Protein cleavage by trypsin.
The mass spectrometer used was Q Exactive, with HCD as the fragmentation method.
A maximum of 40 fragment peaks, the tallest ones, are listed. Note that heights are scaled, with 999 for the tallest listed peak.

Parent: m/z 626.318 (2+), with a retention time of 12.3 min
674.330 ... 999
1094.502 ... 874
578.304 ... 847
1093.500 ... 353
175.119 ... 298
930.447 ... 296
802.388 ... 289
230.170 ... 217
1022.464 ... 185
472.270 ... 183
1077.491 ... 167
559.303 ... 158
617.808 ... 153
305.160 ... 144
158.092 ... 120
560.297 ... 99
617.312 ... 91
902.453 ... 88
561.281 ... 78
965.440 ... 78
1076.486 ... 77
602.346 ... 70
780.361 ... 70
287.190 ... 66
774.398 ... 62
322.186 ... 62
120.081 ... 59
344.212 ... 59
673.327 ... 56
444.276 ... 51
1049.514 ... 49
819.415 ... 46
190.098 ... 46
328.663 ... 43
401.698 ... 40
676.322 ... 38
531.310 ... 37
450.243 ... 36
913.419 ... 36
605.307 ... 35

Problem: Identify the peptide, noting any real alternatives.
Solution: (tmt)-GGQSDQQFR
Reliability: 0.99

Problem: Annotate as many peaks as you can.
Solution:
120.081  immonium F
158.092  y1-NH3
175.119  y1
230.170  cleaved tag
287.190  b1
305.160  y2-NH3
322.186  y2
344.212  b2
444.276  a3
450.243  y3
472.270  b3
531.310  a4
559.303  b4
561.281  y4-NH3
578.304  y4
617.312  precursor-H2O(2+)
617.808  precursor-NH3(2+)
674.330  b5
780.361  y6
802.388  b6
902.453  a7
913.419  b7-NH3
930.447  b7
965.440  y8